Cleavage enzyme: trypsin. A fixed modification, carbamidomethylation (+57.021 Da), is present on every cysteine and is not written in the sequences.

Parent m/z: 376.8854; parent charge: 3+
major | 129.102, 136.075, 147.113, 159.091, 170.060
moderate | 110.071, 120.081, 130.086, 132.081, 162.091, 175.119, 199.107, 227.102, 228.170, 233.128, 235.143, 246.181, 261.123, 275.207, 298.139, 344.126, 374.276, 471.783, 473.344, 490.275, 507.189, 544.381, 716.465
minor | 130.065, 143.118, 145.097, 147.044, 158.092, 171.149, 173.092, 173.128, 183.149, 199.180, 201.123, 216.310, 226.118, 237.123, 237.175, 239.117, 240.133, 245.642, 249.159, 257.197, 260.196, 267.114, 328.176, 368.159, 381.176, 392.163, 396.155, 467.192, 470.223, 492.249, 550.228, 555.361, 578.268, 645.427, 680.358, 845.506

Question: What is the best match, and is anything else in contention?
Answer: WPEATAVVKK
Chance of being right: 99%
Alternative assignments: none close

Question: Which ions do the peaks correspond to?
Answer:
- 129.102: y1-H2O
- 130.086: y1-NH3
- 147.113: y1
- 159.091: immonium W
- 237.175: y4++
- 257.197: y2-H2O
- 275.207: y2
- 298.139: int(PEA)
- 374.276: y3
- 470.223: int(PEATA)
- 471.783: y9++
- 473.344: y4
- 544.381: y5
- 645.427: y6
- 716.465: y7
- 845.506: y8

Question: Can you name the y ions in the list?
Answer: y1, y2, y3, y4, y5, y6, y7, y8 and y9.

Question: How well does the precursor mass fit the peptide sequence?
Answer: Calculation gives m/z 376.8852, hence an error of +0.4 ppm.